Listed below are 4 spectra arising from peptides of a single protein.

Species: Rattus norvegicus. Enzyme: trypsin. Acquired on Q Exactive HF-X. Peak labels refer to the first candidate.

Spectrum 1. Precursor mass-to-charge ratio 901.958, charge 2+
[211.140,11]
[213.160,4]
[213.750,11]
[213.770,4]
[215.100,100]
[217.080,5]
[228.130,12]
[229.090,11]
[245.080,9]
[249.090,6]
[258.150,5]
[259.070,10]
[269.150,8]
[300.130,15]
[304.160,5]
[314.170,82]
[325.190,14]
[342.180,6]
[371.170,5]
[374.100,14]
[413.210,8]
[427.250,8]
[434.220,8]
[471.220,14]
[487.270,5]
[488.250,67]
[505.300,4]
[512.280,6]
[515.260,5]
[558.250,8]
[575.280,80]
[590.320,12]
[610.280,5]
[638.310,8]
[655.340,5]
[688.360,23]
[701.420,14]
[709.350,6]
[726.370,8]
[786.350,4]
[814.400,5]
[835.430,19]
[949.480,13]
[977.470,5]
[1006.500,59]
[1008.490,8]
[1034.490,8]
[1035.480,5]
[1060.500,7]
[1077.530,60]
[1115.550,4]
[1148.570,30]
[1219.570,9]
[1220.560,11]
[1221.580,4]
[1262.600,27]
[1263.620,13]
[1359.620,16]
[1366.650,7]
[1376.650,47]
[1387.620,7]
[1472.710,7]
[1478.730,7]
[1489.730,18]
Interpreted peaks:
  304.160 y2
  488.250 y4
  575.280 y5
  688.360 y6
  835.430 y7
  949.480 y8
  1006.500 y9
  1077.530 y10
  1148.570 y11
  1262.600 y12
  1376.650 y13
  1489.730 y14
  215.100 b2
  314.170 b3
  427.250 b4
  655.340 b6
  726.370 b7
  1115.550 b11
  471.220 y4-NH3
  558.250 y5-NH3
  1060.500 y10-NH3
  1359.620 y13-NH3
  1472.710 y14-NH3
  638.310 b6-NH3
  709.350 b7-NH3
  213.160 int. VI
  217.080 int. SE
  300.130 int. NNA
  413.210 int. INNA
Suggested sequence: DVVINNAAGNFISPSER, almost certain, 99%

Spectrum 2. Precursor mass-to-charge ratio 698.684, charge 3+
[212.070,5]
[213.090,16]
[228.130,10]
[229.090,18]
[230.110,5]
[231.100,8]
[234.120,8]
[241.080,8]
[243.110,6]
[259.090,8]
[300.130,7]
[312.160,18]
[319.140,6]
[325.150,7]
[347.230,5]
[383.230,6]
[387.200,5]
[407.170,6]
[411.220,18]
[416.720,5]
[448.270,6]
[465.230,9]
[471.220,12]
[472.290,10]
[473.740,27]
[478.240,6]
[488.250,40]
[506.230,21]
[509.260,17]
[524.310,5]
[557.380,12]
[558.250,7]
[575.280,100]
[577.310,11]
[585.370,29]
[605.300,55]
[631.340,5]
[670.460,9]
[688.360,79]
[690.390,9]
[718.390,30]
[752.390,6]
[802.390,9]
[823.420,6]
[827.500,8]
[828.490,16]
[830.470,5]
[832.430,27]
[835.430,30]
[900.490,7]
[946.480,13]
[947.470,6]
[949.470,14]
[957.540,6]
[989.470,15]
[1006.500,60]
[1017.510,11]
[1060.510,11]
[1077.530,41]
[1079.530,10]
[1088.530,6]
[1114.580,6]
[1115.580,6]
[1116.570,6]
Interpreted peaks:
  488.250 y4
  575.280 y5
  688.360 y6
  835.430 y7
  949.470 y8
  1006.500 y9
  1077.530 y10
  407.170 b4
  506.230 b5
  605.300 b6
  718.390 b7
  832.430 b8
  416.720 b8 2+
  946.480 b9
  473.740 b9 2+
  1017.510 b10
  509.260 b10 2+
  1088.530 b11
  471.220 y4-NH3
  558.250 y5-NH3
  989.470 y9-NH3
  1060.510 y10-NH3
  465.230 b9-NH3 2+
  478.240 a5
  577.310 a6
  690.390 a7
  243.110 int. AGN
  300.130 int. NNA
  319.140 int. GNF
  411.220 int. PDVV
  524.310 int. PDVVI
Suggested sequence: GHPDVVINNAAGNFISPSER, almost certain, 99%

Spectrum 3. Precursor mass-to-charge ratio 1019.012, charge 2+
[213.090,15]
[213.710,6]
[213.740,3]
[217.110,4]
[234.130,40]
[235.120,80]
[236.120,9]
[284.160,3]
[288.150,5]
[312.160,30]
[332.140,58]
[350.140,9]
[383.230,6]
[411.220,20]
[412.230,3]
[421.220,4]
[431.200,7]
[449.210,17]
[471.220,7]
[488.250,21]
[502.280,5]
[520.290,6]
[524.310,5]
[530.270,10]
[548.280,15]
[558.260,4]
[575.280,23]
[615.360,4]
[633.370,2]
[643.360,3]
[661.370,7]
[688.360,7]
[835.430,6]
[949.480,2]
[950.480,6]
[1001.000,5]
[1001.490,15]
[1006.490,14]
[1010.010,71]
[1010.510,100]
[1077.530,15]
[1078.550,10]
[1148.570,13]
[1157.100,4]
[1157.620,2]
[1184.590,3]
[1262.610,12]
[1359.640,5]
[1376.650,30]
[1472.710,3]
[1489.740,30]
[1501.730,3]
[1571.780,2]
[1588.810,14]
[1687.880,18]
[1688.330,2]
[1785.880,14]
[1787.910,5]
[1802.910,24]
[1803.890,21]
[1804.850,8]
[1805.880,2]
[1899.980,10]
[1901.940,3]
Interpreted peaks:
  488.250 y4
  575.280 y5
  688.360 y6
  835.430 y7
  949.480 y8
  1006.490 y9
  1077.530 y10
  1148.570 y11
  1262.610 y12
  1376.650 y13
  1489.740 y14
  1588.810 y15
  1687.880 y16
  1802.910 y17
  1899.980 y18
  950.480 y18 2+
  235.120 b2
  350.140 b3
  449.210 b4
  548.280 b5
  661.370 b6
  471.220 y4-NH3
  558.260 y5-NH3
  1359.640 y13-NH3
  1472.710 y14-NH3
  1571.780 y15-NH3
  1785.880 y17-NH3
  217.110 b2-H2O
  332.140 b3-H2O
  431.200 b4-H2O
  530.270 b5-H2O
  643.360 b6-H2O
  1184.590 b12-H2O
  421.220 a4
  520.290 a5
  633.370 a6
  1010.010 precursor-H2O 2+
  1010.510 precursor-NH3 2+
  524.310 int. PDVVI
Suggested sequence: HPDVVINNAAGNFISPSER, almost certain, 99%

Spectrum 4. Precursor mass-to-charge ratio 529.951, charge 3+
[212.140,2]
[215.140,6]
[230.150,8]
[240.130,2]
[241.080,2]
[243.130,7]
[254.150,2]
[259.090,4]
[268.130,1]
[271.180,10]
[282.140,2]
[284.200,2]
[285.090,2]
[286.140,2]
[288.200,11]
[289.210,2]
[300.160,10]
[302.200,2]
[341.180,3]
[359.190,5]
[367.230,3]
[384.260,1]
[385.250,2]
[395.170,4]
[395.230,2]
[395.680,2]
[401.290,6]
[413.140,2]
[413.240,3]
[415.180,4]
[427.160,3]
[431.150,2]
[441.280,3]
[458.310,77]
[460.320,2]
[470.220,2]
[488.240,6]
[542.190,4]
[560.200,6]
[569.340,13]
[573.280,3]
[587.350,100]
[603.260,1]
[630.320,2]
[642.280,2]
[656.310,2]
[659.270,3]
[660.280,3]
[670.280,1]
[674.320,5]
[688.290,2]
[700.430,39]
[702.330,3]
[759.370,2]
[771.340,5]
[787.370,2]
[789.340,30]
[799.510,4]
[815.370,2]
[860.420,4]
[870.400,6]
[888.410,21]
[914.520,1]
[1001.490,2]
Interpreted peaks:
  288.200 y2
  401.290 y3
  458.310 y4
  587.350 y5
  700.430 y6
  799.510 y7
  914.520 y8
  230.150 b2
  359.190 b3
  488.240 b4
  674.320 b5
  789.340 b6
  395.170 b6 2+
  888.410 b7
  1001.490 b8
  271.180 y2-NH3
  384.260 y3-NH3
  441.280 y4-NH3
  569.340 y5-H2O
  212.140 b2-H2O
  341.180 b3-H2O
  470.220 b4-H2O
  656.310 b5-H2O
  771.340 b6-H2O
  870.400 b7-H2O
  241.080 int. EE-H2O
  259.090 int. EE
  413.240 int. IEGL
  560.200 int. EEWD
Suggested sequence: TKEEWDVIEGLIR, almost certain, 99%

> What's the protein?
2,4-dienoyl-CoA reductase [(3E)-enoyl-CoA-producing], mitochondrial (Decr1, Q64591).

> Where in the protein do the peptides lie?
GHPDVVINNAAGNFISPSER (136-155), HPDVVINNAAGNFISPSER (137-155), DVVINNAAGNFISPSER (139-155), TKEEWDVIEGLIR (318-330).

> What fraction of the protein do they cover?
The sequence coverage is 33 of 335 residues, equal to 10%.